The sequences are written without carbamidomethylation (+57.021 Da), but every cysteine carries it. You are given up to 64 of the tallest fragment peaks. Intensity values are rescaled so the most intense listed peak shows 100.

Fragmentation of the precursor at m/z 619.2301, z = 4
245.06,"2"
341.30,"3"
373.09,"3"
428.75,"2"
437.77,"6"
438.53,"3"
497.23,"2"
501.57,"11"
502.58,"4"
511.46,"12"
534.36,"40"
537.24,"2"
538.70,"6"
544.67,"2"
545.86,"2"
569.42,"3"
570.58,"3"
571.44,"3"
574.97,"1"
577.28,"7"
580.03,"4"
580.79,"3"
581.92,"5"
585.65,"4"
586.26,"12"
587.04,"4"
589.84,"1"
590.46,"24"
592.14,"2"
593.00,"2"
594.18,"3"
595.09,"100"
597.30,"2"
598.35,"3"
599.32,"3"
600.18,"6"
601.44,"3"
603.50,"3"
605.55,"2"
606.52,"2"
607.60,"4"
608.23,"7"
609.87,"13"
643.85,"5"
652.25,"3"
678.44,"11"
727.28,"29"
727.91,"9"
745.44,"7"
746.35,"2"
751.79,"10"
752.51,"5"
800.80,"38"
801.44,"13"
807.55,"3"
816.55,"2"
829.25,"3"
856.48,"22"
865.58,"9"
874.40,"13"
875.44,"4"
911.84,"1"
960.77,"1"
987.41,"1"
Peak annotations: [(586.26, "y10++"), (534.36, "y13+++ +FS[Phospho]D"), (865.58, "y14++ +E"), (341.30, "b3 +RIA"), (745.44, "b6 +CDE"), (874.40, "b7 +E"), (511.46, "b8++ +F"), (678.44, "y12-H3PO4++"), (816.55, "y14-H3PO4++"), (598.35, "b5-H2O"), (603.50, "b10-H3PO4++"), (856.48, "b7-H2O or y14-H2O++"), (595.09, "precursor-H3PO4++++"), (746.35, "b6 M+1")]
Likeliest peptide: RIACDEEFS[Phospho]DS[Phospho]EDEGEGGRR
Certainty: fairly confident
Next best: nothing close
Modified residues: phosphorylation on S9 and phosphorylation on S11
Chemical formula: C90H142N30O46P2S
Calculated mass: 2472.8890 Da
Precursor mass error: +0.9 ppm
Matched intensity: 46%
Cleavages seen: 5 of 19
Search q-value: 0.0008
From protein: Histone deacetylase 2 (Hdac2, P70288)
Position in protein: 414-433
Protein's organism: Mus musculus

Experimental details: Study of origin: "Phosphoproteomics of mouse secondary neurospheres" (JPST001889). Organism(s): Mus musculus. Experimental condition: material: secondary neurospheres (neural stem cells). Proteolysis: trypsin. MS/MS acquired on LTQ Orbitrap. MS2 resolution: low (0.5 m/z tolerance).